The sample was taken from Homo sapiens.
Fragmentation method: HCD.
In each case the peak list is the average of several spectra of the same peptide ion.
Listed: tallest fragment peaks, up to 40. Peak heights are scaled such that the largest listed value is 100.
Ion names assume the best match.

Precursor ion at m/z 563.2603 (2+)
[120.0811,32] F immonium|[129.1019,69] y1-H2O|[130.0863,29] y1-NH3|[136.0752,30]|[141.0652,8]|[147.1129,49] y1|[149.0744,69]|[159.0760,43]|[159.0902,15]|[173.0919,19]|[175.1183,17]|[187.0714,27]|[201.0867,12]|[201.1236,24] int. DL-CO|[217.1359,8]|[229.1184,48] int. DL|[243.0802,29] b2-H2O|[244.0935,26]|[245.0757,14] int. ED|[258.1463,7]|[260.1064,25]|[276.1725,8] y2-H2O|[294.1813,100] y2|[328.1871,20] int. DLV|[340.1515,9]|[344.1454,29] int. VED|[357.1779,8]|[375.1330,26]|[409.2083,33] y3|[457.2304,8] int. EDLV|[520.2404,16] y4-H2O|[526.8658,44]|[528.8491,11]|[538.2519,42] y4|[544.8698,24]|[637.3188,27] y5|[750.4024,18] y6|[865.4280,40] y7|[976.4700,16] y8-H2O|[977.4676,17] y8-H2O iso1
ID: MEDLVEDFK
Certainty: firm
PTMs: none; Chemical formula: C49H76N10O18S; Share of listed intensity explained: 61%; Backbone bonds with an ion: 7 of 8; Taxon: Homo sapiens